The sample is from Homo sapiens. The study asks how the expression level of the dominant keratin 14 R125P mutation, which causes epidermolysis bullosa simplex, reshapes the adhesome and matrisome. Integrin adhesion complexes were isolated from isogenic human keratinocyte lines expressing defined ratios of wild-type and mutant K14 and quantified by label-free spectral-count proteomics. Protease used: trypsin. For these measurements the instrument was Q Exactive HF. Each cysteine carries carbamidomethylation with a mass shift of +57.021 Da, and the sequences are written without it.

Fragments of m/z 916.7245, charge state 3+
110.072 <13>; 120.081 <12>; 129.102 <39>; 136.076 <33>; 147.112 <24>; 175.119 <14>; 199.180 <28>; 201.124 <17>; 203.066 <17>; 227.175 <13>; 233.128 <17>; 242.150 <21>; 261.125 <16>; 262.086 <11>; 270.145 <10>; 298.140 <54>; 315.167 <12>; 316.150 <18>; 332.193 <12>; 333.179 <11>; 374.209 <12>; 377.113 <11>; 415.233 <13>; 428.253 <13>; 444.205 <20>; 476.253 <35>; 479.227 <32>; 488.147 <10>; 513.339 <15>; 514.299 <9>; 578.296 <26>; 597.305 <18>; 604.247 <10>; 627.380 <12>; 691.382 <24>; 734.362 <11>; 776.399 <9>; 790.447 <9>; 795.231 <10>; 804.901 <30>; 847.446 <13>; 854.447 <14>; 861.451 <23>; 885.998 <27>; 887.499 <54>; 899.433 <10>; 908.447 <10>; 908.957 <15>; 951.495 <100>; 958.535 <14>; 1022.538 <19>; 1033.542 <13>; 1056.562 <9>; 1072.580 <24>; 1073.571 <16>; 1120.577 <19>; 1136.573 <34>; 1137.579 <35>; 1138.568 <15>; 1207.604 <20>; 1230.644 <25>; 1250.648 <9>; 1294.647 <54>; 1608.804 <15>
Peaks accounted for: y1 147.112; y3 332.193; y4 479.227; y5 578.296; y6 691.382; y7 854.447; y8 951.495; y8++ 476.253; y9 1022.538; y10 1136.573; b2 203.066; b3 316.150; b4 444.205; b5 604.247; y1-H2O 129.102; y3-NH3 315.167; y4-CH4SO 415.233; y5-CH4SO 514.299; y6-CH4SO 627.380; y7-CH4SO 790.447; y8-CH4SO 887.499; y9-CH4SO 958.535; y10-CH4SO 1072.580; b3-H2O 298.140; internal PYL 374.209; internal M[+15.9949]ND 377.113; imm(Y) 136.076; y10 M+1 1137.579
ID: DSLQCTCEEM[+15.9949]NDINAPYLVM[+15.9949]GQK
Conf.: 99%
Mods: oxidation on M10 and oxidation on M20 | Formula: C111H178N30O43S4 | Explained intensity: 55% | Cleavages seen: 13 of 22 | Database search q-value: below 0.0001 | Source protein: Secreted frizzled-related protein 2 (SFRP2, Q96HF1) | Residues: 241-263 | Protein's organism: Homo sapiens | Precursor neutral mass: 2747.152 Da | Residues the ladder does not order: D1-S2, T6-I13, G21-Q22